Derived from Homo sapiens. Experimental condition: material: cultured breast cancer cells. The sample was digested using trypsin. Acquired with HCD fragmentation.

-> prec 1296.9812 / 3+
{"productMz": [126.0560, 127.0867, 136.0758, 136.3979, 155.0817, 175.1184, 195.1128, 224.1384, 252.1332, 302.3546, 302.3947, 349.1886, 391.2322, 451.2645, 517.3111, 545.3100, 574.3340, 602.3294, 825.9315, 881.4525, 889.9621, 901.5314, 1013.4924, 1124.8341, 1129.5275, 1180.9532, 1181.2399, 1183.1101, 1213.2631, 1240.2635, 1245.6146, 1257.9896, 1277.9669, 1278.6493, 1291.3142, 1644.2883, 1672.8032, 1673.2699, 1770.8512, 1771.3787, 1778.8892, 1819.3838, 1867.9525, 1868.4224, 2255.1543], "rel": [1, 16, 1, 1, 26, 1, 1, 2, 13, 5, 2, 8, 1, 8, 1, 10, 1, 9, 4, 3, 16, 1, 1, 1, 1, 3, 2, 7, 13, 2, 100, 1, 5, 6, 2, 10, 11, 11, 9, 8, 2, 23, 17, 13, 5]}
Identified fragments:
* 175.1184 = y1 +R
* 901.5314 = y8
* 451.2645 = y8++
* 825.9315 = y15++
* 1778.8892 = y16 +Q
* 889.9621 = y16++
* 1644.2883 = y32++
* 1672.8032 = y33++ +G
* 1770.8512 = y35++ +PV
* 1819.3838 = y36++ +P
* 1213.2631 = y36+++
* 1867.9525 = y37++ +P
* 1245.6146 = y37+++
* 1277.9669 = y38+++ +P
* 155.0817 = b2 +GP
* 252.1332 = b3 +P
* 349.1886 = b4 +P
* 545.3100 = b6 +PV
* 602.3294 = b7 +G
* 881.4525 = y16-NH3++
* 127.0867 = a2
* 224.1384 = a3
* 517.3111 = a6
* 574.3340 = a7
* 1291.3142 = prec-NH3+++
* 195.1128 = internal-PP
* 391.2322 = internal-PPPV
* 136.0758 = Y immonium
Leading candidate: GPPPPVGPAGSGYSGGLALAEYDQPYGGFLDILRGGTER - toss-up